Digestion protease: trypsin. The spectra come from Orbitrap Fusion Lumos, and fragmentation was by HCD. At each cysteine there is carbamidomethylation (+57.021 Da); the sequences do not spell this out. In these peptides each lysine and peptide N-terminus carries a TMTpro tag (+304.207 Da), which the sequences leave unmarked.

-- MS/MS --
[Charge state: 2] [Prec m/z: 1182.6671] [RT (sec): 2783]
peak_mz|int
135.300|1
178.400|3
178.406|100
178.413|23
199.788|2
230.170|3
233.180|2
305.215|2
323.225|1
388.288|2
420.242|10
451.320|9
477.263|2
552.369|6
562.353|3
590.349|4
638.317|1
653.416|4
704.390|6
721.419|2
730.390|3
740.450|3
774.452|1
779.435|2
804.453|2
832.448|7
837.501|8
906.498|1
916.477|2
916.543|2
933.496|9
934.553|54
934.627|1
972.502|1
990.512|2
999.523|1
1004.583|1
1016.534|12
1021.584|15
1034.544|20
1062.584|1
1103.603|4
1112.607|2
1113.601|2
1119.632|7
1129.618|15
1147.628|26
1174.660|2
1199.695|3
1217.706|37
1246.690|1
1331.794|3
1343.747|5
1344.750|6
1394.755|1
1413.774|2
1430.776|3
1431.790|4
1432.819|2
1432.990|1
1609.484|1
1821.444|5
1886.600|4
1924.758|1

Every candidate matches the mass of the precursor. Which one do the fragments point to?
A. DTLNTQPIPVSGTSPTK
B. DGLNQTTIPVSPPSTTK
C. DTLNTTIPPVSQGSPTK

DGLNQTTIPVSPPSTTK (B).

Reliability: confident, 99%
What each peak is:
| m/z | ion |
|---|---|
| 451.320 | y(1) |
| 552.369 | y(2) |
| 653.416 | y(3) |
| 740.450 | y(4) |
| 837.501 | y(5) |
| 934.553 | y(6) |
| 1021.584 | y(7) |
| 1217.706 | y(9) |
| 420.242 | b(1) |
| 477.263 | b(2) |
| 590.349 | b(3) |
| 704.390 | b(4) |
| 832.448 | b(5) |
| 933.496 | b(6) |
| 1034.544 | b(7) |
| 1147.628 | b(8) |
| 1343.747 | b(10) |
| 1430.776 | b(11) |
| 916.543 | y(6)-H2O |
| 1199.695 | y(9)-H2O |
| 916.477 | b(6)-NH3 |
| 1016.534 | b(7)-H2O |
| 1129.618 | b(8)-H2O |
| 562.353 | a(3) |
| 804.453 | a(5) |
| 1119.632 | a(8) |
| 305.215 | cleaved tag |
| 1344.750 | b(10) 13C |
| 1431.790 | b(11) 13C |